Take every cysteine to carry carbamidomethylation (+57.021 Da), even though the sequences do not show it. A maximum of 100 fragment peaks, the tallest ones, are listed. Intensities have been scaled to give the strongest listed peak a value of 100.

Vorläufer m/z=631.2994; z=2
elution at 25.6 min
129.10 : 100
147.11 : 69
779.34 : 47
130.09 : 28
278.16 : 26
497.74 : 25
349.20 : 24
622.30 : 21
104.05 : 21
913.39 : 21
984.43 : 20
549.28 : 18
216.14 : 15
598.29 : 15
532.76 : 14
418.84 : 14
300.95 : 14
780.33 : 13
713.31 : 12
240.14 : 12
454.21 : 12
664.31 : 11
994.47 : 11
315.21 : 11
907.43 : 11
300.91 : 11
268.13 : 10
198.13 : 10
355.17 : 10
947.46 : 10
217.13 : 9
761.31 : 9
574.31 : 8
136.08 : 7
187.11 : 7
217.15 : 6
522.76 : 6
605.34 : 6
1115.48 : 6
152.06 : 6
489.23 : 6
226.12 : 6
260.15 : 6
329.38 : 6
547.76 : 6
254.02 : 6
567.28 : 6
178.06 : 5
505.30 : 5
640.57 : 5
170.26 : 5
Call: [Glu->pyro-Glu]-EGVSKDDAEAMK
P(correct): 75%
Could also be: another sequence or form - 25%
Precursor neutral mass: 1260.584 Da
Peak assignments:
y1-18	129.10
y1	147.11
y7	779.34
y1-17	130.09
y2	278.16
y9^2	497.74
y3	349.20
precursor-18^2	622.30
M immonium	104.05
b9	913.39
b10	984.43
y5	549.28
int SK	216.14
b6	598.29
b7	713.31
a3	240.14
y8^2	454.21
y6	664.31
y9	994.47
int VSK	315.21
y8	907.43
b3	268.13
int SK-18	198.13
b4	355.17
int VS	187.11
b11	1115.48
y9-17^2	489.23
y2-18	260.15

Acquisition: Cleavage enzyme: trypsin. Instrument: Q Exactive HF-X; fragmentation: HCD.